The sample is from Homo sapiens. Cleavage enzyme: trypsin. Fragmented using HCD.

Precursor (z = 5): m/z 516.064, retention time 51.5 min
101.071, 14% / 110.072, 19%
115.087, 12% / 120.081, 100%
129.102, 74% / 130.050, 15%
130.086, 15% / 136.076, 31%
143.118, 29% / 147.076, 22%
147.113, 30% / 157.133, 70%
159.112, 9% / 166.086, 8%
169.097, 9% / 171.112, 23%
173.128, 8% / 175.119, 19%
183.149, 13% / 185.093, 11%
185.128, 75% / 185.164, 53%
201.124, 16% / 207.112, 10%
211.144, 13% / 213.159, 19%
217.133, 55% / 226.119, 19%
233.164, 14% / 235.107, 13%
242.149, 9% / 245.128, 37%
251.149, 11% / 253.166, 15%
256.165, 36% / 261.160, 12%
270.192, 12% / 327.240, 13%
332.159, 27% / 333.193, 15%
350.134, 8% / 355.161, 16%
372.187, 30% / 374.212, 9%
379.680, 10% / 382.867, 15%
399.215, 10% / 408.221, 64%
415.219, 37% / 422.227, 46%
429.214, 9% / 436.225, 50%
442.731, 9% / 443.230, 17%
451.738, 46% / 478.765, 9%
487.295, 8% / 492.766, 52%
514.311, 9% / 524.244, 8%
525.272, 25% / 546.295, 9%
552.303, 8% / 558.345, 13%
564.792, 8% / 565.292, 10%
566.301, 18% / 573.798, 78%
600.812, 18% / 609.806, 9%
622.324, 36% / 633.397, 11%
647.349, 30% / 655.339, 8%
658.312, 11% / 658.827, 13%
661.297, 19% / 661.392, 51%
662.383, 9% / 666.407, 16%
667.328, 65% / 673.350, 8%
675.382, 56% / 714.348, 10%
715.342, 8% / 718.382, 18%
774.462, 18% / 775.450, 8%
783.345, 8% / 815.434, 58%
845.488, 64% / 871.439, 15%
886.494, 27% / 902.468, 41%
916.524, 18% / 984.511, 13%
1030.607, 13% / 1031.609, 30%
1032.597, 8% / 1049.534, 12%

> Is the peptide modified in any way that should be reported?
No, nothing to report.

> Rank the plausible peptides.
VATHDHPLLFSDPPFSPATNREK, near certain

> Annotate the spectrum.
mz,ion
147.113,y1
546.295,y4
647.349,y5
718.382,y6
815.434,y7
408.221,y7(2+)
902.468,y8
451.738,y8(2+)
1049.534,y9
525.272,y9(2+)
573.798,y10(2+)
382.867,y10(3+)
622.324,y11(2+)
415.219,y11(3+)
171.112,b2
524.244,b5
661.297,b6
379.680,b7(2+)
871.439,b8
436.225,b8(2+)
492.766,b9(2+)
566.301,b10(2+)
667.328,b12(2+)
129.102,y1-H2O
130.086,y1-NH3
399.215,y7-H2O(2+)
442.731,y8-H2O(2+)
564.792,y10-H2O(2+)
714.348,y13-H2O(2+)
600.812,b11-H2O(2+)
143.118,a2
169.097,int(PA)
183.149,int(PL-CO)
185.093,int(SP)
207.112,int(FS-CO)
211.144,int(PL)
217.133,int(PF-CO)
233.164,int(LF-CO)
235.107,int(FS)
245.128,int(PF)
261.160,int(LF)
332.159,int(PFS)
350.134,int(FSD)
429.214,int(PPFS)
673.350,int(PLLFSD)
110.072,Imm-H
120.081,Imm-F
565.292,y10-H2O(2+) M+1

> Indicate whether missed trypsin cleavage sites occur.
1, on the C-terminal side of R21.